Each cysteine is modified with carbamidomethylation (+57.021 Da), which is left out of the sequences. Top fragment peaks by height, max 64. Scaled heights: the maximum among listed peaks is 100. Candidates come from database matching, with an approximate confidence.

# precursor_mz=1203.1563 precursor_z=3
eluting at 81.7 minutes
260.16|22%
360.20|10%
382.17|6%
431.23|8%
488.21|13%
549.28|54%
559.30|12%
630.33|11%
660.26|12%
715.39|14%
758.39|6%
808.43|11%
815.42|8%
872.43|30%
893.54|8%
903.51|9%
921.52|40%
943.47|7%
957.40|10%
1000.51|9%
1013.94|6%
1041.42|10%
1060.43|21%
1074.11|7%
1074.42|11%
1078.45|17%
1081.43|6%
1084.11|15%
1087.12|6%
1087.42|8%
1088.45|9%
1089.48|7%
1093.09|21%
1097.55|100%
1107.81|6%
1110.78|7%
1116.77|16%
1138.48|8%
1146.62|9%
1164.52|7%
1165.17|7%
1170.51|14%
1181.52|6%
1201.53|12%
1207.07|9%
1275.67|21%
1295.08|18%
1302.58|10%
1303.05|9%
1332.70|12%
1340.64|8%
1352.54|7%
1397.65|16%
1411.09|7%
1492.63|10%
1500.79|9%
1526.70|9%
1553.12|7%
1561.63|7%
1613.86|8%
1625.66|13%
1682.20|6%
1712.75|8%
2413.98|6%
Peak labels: 260.16 [y2 +LQ], 488.21 [b4], 660.26 [b6 +GD], 1088.45 [b10], 1201.53 [b11 +L], 1302.58 [b12 +T], 957.40 [b17++], 1013.94 [b18++ +L], 1138.48 [b20-NH3++], 1181.52 [b21-H3PO4++], 1303.05 [b23-H3PO4++], 1411.09 [b25-H3PO4++], 1561.63 [b28-H3PO4++], 1625.66 [b30-H3PO4++], 1682.20 [b31-H3PO4++], 1170.51 [prec-H3PO4+++]
Likeliest peptide: TRDDGDEEGLLTHSEEELEHS(+79.97)QDTDADDGALQ
Reliability: 0.95
Molecular formula: C140H216N41O69P | Calculated mass: 3606.4391 Da | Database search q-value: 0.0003 | Taxon: Homo sapiens | Neutral mass: 3606.447 Da | Order not shown by the fragments: T1-D4, G5-D6, E7-L10, H13-E17, E19-A30, L31-Q32

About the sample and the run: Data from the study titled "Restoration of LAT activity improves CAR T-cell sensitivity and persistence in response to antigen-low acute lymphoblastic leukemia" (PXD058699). This sample is of Homo sapiens origin. Conditions of this sample: strain: Jurkat (CD22BBz CAR clone) co-incubated with NALM6; material: cells; time: 15 min co-incubation; extract: phosphopeptides (TiO2 and Fe-NTA enrichment); fraction: high pH fraction 5. For digestion, trypsin was used. Fragmentation was carried out by HCD, with Q Exactive HF-X as the instrument.